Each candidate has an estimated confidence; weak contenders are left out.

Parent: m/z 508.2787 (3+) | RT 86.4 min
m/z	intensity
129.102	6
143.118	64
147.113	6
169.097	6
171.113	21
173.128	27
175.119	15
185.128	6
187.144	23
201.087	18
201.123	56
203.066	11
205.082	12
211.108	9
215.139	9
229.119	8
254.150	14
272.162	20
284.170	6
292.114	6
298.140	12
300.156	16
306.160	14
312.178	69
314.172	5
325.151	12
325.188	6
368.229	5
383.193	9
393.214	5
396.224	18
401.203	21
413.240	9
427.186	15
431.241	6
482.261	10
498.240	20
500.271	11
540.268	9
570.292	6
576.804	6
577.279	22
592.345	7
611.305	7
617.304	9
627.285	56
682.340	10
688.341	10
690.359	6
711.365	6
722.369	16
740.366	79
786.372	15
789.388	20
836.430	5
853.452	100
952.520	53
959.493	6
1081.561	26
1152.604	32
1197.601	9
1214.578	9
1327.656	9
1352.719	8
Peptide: AVSLAEVLIEADHR
Confidence in the match: 99%
Lower-ranked matches: -
PTMs: none; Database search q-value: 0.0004; Precursor neutral mass: 1521.814 Da
Interpreted peaks:
175.119 → y1 +R
312.178 → y2 +H
498.240 → y4 +AD
627.285 → y5 +E
740.366 → y6 +I
853.452 → y7 +L
952.520 → y8 +V
1081.561 → y9 +E
1152.604 → y10 +A
576.804 → y10 2+
1352.719 → y12 +SL
171.113 → b2 +AV
836.430 → y7-NH3
143.118 → a2
173.128 → int SL-CO
185.128 → int LA
201.087 → int AE
201.123 → int SL
211.108 → int EV-H2O
229.119 → int EV
254.150 → int SLA-H2O
272.162 → int SLA
300.156 → int AEV
314.172 → int LAE
401.203 → int SLAE
413.240 → int LAEV

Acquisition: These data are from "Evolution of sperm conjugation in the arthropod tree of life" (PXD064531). The sample: organism: Cuerna striata; material: spermatostyles (pooled from several males); extract: SDS-PAGE gel slice, in-gel tryptic digest; fraction: gel slice 3. Proteolysis was carried out with trypsin. Data acquired on Orbitrap Fusion Lumos.